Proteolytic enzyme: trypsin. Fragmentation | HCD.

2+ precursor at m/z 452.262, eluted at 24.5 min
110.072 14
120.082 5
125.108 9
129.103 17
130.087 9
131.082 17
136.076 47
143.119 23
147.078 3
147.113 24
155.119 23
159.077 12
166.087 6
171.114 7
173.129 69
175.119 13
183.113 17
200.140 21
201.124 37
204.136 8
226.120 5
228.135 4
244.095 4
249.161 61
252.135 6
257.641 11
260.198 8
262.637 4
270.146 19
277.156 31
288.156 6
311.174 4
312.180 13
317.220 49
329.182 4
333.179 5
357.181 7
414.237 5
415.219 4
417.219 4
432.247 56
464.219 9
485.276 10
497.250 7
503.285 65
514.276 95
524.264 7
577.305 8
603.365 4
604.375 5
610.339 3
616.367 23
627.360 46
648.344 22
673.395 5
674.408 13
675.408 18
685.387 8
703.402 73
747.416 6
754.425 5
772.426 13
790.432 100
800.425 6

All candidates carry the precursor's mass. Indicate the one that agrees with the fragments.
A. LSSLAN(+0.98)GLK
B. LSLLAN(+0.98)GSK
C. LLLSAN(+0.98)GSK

Choice A (LSSLAN(+0.98)GLK). Matched b and y ions stand at 10 for A, 4 for B and 2 for C.

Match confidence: secure
Peak identities:
m/z 790.432: y8
m/z 703.402: y7
m/z 173.129: a2
m/z 503.285: y5
m/z 432.247: y4
m/z 317.220: y3
m/z 201.124: b2
m/z 147.113: y1
m/z 143.119: int. GL-CO
m/z 616.367: y6
m/z 270.146: b3-H2O
m/z 183.113: b2-H2O
m/z 129.103: y1-H2O
m/z 772.426: y8-H2O
m/z 130.087: y1-NH3
m/z 260.198: y2
m/z 685.387: y7-H2O
m/z 171.114: int. GL
m/z 357.181: int. LAN(+0.98)G
m/z 288.156: b3
m/z 414.237: y4-H2O
m/z 415.219: y4-NH3
m/z 244.095: int. AN(+0.98)G